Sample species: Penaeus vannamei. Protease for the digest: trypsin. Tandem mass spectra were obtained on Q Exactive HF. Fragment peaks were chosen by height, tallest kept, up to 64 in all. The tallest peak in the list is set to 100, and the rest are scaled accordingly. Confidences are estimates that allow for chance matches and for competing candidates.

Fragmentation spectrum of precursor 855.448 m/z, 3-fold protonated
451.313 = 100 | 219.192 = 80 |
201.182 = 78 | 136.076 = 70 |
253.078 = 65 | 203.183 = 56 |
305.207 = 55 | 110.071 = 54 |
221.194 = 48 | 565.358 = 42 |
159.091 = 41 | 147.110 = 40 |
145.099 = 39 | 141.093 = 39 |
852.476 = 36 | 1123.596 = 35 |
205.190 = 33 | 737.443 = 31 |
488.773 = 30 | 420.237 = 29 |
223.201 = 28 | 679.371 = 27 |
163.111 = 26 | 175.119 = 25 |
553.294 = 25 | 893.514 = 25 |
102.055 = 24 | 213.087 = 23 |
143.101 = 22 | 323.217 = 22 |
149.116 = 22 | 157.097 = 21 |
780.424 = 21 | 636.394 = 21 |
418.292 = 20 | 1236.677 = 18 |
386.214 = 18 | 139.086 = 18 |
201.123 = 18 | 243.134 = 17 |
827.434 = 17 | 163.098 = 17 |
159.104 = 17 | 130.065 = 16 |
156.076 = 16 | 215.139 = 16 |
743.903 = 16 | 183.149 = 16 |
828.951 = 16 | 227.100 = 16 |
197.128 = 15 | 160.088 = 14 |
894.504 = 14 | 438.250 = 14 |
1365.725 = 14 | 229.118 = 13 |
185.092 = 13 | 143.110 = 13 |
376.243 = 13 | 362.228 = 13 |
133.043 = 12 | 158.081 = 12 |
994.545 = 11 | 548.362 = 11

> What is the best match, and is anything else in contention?
1. [iTRAQ8plex]-M[Oxidation]QVTITELEM[Oxidation]SLDTANK[iTRAQ8plex] | 99%

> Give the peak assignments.
102.055 imm E | 451.313 y1 | 565.358 y2 | 636.394 y3 | 679.371 b3 | 737.443 y4 | 780.424 b4 | 827.434 y12-H2O++ | 852.476 y5 | 893.514 b5 | 994.545 b6 | 1123.596 b7 | 1236.677 b8 | 1365.725 b9

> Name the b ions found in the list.
b3, b4, b5, b6, b7, b8 and b9.

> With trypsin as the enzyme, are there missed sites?
None present.

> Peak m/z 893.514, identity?
The ion observed at m/z 893.514 is b5. It represents the first 5 residues (MQVTI), charge 1+.